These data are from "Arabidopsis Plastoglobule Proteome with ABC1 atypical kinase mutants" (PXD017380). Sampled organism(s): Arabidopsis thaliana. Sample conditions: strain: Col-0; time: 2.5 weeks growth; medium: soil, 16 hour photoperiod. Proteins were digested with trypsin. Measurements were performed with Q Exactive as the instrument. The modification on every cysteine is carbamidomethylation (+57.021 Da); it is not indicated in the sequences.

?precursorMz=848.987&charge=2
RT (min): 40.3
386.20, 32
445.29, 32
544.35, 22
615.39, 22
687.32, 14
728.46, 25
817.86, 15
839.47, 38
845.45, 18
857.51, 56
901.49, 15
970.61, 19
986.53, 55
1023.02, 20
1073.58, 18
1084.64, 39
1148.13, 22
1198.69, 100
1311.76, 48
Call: ISGQLNNLELAVNLAK
Assignment confidence: confident
Elemental formula: C74H129N21O24
Monoisotopic mass: 1695.9519 Da
Matched intensity: 59%
Backbone bonds with an ion: 8 of 15
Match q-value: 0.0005
Order not fixed by the main ion series: I1-Q4, V12-K16
Identified fragments: b4 at 386.20, y5 at 544.35, y6 at 615.39, y7 at 728.46, y8 at 857.51, y9 at 970.61, y10 at 1084.64, y11 at 1198.69, y12 at 1311.76